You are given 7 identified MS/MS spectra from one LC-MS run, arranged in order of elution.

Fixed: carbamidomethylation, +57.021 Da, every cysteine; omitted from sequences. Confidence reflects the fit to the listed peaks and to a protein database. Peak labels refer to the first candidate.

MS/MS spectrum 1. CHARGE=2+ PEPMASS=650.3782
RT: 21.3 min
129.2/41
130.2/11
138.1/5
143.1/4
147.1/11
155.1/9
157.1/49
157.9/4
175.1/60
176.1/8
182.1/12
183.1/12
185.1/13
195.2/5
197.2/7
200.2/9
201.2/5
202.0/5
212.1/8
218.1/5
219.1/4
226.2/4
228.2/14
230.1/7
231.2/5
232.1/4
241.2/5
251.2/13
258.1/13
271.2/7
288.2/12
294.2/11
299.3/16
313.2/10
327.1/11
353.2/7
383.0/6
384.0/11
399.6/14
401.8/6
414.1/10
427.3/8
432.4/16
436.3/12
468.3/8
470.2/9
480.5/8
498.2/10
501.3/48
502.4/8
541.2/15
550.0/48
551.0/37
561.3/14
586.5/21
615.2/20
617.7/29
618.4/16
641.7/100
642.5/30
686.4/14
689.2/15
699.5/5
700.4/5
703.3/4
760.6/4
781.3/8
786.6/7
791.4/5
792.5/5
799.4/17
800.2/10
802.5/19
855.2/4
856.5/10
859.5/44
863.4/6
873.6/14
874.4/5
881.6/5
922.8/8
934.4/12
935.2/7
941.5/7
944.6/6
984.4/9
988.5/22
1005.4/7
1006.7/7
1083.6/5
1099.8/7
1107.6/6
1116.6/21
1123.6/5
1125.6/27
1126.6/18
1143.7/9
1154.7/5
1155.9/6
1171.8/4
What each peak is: 175.1 [y1 +R] | 501.3 [y4 +AVR] | 802.5 [y7 +VSD] | 401.8 [y7²⁺] | 873.6 [y8 +A] | 586.5 [y11²⁺ +AVQ] | 200.2 [b2 +KA] | 299.3 [b3 +V] | 427.3 [b4 +Q] | 498.2 [b5 +A] | 799.4 [b8 +VSD] | 1125.6 [b11 +AVR] | 157.1 [y1-H2O] | 313.2 [y2-H2O] | 686.4 [y6-NH3] | 856.5 [y8-NH3] | 1083.6 [y10-NH3] | 1154.7 [y11-NH3] | 182.1 [b2-H2O] | 1107.6 [b11-H2O] | 271.2 [a3] | 941.5 [a10] | 641.7 [precursor-H2O²⁺] | 502.4 [y4 13C] | 1126.6 [b11 13C]
Peptide candidates: {"KAVQAVSDAVRR": 0.99}
Mass error: -0.0 ppm
Share of listed intensity explained: 38%
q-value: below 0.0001
Neutral mass: 1298.742 Da

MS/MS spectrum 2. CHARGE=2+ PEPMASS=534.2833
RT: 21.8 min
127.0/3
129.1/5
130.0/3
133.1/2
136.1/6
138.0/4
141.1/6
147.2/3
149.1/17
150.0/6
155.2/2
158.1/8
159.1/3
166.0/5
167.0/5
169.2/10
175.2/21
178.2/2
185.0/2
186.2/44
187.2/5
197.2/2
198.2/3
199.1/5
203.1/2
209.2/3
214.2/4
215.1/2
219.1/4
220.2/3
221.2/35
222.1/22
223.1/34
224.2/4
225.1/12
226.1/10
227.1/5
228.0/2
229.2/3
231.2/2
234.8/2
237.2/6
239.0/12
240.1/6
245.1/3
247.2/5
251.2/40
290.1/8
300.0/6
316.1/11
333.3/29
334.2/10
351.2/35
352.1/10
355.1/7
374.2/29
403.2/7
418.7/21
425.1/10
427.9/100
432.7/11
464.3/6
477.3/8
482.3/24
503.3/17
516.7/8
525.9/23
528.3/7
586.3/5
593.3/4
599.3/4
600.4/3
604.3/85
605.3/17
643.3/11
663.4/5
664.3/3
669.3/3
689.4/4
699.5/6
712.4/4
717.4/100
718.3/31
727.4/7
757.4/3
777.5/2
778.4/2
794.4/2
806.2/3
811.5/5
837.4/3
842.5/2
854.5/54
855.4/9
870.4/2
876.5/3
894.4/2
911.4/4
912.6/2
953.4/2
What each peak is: 175.2 [y1 +R] | 374.2 [y4 +AGA] | 503.3 [y5 +E] | 604.3 [y6 +T] | 717.4 [y7 +L] | 854.5 [y8 +H] | 427.9 [y8²⁺] | 214.2 [b2 +NV] | 351.2 [b3 +H] | 464.3 [b4 +L] | 158.1 [y1-NH3] | 229.2 [y2-NH3] | 586.3 [y6-H2O] | 837.4 [y8-NH3] | 418.7 [y8-H2O²⁺] | 197.2 [b2-NH3] | 333.3 [b3-H2O] | 876.5 [b9-NH3] | 186.2 [a2] | 794.4 [a8] | 352.1 [b3 13C] | 605.3 [y6 13C] | 718.3 [y7 13C] | 855.4 [y8 13C]
Peptide candidates: {"NVHLTEAGAR": 0.99}
Mass error: +0.1 ppm
Share of listed intensity explained: 54%
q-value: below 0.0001
Neutral mass: 1066.552 Da

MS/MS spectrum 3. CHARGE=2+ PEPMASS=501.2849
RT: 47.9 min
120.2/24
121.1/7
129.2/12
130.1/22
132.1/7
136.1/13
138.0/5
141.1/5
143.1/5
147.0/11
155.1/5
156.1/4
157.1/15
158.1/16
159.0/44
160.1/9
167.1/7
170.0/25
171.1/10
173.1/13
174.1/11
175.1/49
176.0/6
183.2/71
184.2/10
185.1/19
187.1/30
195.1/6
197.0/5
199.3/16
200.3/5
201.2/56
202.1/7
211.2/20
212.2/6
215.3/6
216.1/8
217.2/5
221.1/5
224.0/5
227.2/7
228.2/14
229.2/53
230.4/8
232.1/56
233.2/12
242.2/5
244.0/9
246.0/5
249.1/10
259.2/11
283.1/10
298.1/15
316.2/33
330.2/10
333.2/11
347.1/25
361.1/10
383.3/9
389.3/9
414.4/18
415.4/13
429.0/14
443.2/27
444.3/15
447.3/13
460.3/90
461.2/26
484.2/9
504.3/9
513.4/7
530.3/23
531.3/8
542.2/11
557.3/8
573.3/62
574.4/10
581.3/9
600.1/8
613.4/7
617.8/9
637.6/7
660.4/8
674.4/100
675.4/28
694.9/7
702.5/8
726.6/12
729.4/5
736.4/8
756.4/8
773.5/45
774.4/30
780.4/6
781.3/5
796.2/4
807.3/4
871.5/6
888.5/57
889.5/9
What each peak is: 175.1 [y1 +R] | 460.3 [y4 +PST] | 573.3 [y5 +L] | 674.4 [y6 +T] | 773.5 [y7 +V] | 888.5 [y8 +D] | 229.2 [b2 +ID] | 726.6 [b7] | 158.1 [y1-NH3] | 259.2 [y2-NH3] | 443.2 [y4-NH3] | 756.4 [y7-NH3] | 871.5 [y8-NH3] | 211.2 [b2-H2O] | 201.2 [a2] | 461.2 [y4 13C] | 574.4 [y5 13C] | 675.4 [y6 13C] | 889.5 [y8 13C]
Peptide candidates: {"IDVTLPSTR": 0.99}
Mass error: -0.1 ppm
Share of listed intensity explained: 41%
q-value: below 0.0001
Neutral mass: 1000.555 Da

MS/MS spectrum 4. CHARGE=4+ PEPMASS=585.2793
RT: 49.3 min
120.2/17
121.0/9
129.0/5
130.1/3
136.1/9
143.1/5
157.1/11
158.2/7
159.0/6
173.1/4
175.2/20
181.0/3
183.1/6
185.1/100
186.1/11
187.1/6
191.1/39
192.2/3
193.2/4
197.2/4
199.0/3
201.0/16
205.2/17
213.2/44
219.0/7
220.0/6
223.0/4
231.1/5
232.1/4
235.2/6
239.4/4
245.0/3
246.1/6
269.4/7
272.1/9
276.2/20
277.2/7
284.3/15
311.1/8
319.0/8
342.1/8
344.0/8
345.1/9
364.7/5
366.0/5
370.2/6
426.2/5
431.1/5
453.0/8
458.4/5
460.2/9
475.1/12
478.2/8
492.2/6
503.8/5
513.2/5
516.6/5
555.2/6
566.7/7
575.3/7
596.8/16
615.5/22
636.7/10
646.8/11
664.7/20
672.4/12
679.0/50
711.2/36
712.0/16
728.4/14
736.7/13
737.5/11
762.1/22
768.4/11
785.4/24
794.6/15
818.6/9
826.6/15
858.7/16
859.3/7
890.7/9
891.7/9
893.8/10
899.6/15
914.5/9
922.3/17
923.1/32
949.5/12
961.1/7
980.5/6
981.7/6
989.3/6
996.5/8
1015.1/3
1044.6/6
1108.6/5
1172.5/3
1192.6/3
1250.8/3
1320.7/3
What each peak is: 175.2 [y1 +R] | 492.2 [y4 +M[Oxidation]GL] | 1108.6 [y9] | 711.2 [y12²⁺ +PSK] | 768.4 [y13²⁺ +D] | 890.7 [y15²⁺ +ED] | 636.7 [y17³⁺ +GA] | 213.2 [b2 +VI] | 284.3 [b3 +A] | 157.1 [y1-H2O] | 785.4 [b8-H2O] | 185.1 [a2] | 345.1 [y3 or b7²⁺] | 120.2 [imm(F)]
Peptide candidates: {"VIAFGAEDDPSKFNM[Oxidation]AHM[Oxidation]GLR": 0.99}
Mass error: -0.0 ppm
Share of listed intensity explained: 28%
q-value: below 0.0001
Neutral mass: 2337.088 Da

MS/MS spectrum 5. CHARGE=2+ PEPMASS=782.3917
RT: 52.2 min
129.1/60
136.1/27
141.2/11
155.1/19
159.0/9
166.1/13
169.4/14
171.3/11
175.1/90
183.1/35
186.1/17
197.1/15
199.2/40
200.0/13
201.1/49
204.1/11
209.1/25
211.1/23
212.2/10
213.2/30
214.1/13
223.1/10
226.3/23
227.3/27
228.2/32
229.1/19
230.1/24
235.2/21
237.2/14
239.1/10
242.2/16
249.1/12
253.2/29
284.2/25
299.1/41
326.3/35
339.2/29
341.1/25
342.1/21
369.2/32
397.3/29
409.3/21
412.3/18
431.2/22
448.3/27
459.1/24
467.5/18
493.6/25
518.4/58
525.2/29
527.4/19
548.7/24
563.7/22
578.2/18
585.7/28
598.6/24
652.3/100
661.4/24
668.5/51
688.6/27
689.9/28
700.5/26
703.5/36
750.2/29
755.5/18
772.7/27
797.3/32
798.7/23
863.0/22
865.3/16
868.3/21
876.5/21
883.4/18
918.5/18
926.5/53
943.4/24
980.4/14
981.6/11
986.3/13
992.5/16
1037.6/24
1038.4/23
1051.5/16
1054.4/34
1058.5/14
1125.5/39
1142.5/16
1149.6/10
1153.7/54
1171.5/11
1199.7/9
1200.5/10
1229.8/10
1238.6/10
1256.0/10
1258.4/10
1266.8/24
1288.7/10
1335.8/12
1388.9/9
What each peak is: 175.1 [y1 +R] | 652.3 [y5] | 868.3 [y7 +TD] | 1125.5 [y10 +SGI] | 1238.6 [y11 +L] | 1335.8 [y12 +P] | 668.5 [y12²⁺] | 229.1 [b2 +DI] | 326.3 [b3 +P] | 797.3 [b8] | 211.1 [b2-H2O] | 201.1 [a2]
Peptide candidates: {"DIPLSGITDPNHER": 0.99}
Mass error: -0.0 ppm
Share of listed intensity explained: 20%
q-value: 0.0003
Neutral mass: 1562.769 Da

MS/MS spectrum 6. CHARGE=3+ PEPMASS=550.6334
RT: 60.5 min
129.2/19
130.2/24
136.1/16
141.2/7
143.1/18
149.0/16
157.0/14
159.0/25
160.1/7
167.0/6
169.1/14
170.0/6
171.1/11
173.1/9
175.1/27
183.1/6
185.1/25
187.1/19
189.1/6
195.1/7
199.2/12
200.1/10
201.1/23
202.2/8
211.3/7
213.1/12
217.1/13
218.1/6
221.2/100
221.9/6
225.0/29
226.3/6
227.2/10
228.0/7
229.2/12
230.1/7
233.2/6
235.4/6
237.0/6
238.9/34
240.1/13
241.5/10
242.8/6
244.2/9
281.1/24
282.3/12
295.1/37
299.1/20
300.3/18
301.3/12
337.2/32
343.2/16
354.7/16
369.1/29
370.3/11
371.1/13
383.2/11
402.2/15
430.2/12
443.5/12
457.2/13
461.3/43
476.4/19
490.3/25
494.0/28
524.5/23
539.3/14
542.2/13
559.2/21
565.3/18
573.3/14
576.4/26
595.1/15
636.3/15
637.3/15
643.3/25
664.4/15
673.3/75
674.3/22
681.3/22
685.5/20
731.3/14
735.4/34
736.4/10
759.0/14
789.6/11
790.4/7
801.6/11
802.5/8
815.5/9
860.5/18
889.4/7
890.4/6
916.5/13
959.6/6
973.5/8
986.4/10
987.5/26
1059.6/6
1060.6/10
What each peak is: 175.1 [y1 +R] | 461.3 [y4 +GTQ] | 673.3 [y6 +PD] | 337.2 [y6²⁺] | 986.4 [y9 +AIE] | 494.0 [y9²⁺] | 643.3 [y12²⁺ +SIV] | 565.3 [b6] | 664.4 [b7 +V] | 735.4 [b8 +A] | 559.2 [y5-NH3] | 959.6 [b10-H2O] | 169.1 [a2] | 674.3 [y6 13C] | 736.4 [b8 13C]
Peptide candidates: {"VPPASIVAIEPDGTQR": 0.99}
Mass error: -0.0 ppm
Share of listed intensity explained: 23%
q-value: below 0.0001
Neutral mass: 1648.878 Da

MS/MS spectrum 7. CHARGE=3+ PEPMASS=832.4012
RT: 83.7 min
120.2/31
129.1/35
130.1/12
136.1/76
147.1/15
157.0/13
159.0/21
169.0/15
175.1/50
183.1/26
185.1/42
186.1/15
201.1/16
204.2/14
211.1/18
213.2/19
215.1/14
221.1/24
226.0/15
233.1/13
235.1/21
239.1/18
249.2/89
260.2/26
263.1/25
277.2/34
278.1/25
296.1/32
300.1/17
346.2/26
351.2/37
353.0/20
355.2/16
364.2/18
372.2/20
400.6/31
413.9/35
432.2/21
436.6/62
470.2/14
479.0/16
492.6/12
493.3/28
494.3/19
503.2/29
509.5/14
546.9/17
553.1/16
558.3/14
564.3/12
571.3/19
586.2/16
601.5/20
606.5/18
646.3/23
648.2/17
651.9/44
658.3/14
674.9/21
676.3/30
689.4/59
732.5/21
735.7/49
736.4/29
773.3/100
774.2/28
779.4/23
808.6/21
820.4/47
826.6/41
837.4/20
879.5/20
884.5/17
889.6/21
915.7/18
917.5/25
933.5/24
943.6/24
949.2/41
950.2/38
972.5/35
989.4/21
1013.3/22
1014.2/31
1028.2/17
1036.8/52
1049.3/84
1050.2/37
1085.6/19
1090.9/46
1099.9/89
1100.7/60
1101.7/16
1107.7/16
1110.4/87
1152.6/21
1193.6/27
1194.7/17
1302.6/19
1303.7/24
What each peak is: 175.1 [y1 +R] | 432.2 [y3 +AW] | 503.2 [y4 +A] | 689.4 [y5 +W] | 413.9 [y6²⁺ +H] | 989.4 [y7 +Y] | 1302.6 [y10 +PDT] | 651.9 [y10²⁺] | 972.5 [y16²⁺] | 1036.8 [y17²⁺ +Q] | 1110.4 [y18²⁺ +F] | 277.2 [b2 +YL] | 1193.6 [b10] | 249.2 [a2] | 120.2 [imm(F)] | 136.1 [imm(Y)] | 159.0 [imm(W)] | 1194.7 [b10 13C]
Peptide candidates: {"YLFQAGERLDPDTYHWAAWR": 0.99}
Mass error: -0.0 ppm
Share of listed intensity explained: 26%
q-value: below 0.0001
Neutral mass: 2494.182 Da

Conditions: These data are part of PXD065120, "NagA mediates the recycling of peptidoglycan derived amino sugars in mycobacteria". The material is from Mycolicibacterium smegmatis. Sample details: material: whole cells; medium: Middlebrook 7H9; time: mid-exponential phase (OD600 0.8); genotype: nagA deletion mutant. Digestion protease: trypsin. Instrument of acquisition: Orbitrap Fusion. Fragment masses are of low resolution, good to about 0.5 m/z.